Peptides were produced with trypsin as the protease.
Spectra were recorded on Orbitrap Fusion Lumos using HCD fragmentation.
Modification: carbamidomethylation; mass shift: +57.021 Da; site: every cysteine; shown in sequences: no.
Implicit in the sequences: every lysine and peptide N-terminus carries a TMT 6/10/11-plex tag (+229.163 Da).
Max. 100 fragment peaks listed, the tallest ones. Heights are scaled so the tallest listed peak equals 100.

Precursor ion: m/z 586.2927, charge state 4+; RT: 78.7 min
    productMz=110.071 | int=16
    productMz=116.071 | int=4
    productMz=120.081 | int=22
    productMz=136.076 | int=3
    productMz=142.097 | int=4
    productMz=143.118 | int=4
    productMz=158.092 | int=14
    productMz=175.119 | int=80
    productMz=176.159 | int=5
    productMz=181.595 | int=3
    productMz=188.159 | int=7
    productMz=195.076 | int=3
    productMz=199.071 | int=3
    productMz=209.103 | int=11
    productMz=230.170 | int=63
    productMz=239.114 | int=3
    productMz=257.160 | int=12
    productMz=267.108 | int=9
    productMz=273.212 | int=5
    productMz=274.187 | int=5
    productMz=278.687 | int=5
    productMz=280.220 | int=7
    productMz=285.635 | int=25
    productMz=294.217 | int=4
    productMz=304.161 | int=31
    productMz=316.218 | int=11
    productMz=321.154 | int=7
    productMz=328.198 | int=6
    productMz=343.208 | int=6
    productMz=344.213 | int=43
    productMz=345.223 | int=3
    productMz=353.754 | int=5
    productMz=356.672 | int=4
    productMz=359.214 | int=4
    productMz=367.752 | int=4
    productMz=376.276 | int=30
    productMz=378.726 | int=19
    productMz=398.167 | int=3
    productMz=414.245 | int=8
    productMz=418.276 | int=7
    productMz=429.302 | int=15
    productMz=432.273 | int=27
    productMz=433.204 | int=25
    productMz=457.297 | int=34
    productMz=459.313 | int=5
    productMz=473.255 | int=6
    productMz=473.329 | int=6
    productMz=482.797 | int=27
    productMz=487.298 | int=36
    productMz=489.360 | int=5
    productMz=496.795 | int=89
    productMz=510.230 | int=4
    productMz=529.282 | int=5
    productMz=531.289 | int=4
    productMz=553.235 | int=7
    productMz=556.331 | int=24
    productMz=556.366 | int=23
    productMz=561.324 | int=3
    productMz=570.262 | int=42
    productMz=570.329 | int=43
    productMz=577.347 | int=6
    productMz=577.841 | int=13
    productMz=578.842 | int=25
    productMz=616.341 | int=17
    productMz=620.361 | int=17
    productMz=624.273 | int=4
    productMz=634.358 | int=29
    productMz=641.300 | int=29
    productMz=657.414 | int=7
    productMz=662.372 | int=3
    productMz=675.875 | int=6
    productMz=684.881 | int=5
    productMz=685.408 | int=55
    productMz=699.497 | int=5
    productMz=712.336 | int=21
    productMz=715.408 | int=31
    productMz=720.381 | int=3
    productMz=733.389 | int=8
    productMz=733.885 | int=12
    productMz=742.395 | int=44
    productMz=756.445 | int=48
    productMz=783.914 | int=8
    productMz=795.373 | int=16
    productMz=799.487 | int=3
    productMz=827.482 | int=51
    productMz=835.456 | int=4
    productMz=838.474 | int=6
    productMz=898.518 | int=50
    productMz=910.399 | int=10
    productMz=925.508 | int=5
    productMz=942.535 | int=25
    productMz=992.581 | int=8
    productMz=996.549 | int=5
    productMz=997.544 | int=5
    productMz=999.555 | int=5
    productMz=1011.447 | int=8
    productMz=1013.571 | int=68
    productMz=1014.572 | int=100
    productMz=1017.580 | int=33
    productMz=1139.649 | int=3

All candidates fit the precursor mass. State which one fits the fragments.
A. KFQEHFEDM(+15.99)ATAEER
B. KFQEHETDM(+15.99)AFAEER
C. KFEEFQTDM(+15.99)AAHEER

(C)

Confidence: near certain
Interpreted peaks: 110.071 [immonium H], 120.081 [immonium F], 158.092 [y1-NH3], 175.119 [y1], 230.170 [whole tag], 285.635 [y4 2+], 294.217 [b1 2+], 304.161 [y2], 321.154 [y5 2+], 356.672 [y6 2+], 367.752 [b2 2+], 432.273 [b3 2+], 433.204 [y3], 496.795 [b4 2+], 553.235 [y4-NH3], 561.324 [b5-H2O 2+], 570.262 [y4], 570.329 [b5 2+], 624.273 [y5-NH3], 634.358 [b6 2+], 641.300 [y5], 675.875 [b7-H2O 2+], 684.881 [b7 2+], 712.336 [y6], 733.389 [b8-H2O 2+], 733.885 [b8-NH3 2+], 742.395 [b8 2+], 795.373 [y7-CH4SO], 910.399 [y8-CH4SO], 992.581 [b4], 1011.447 [y9-CH4SO], 1139.649 [b5]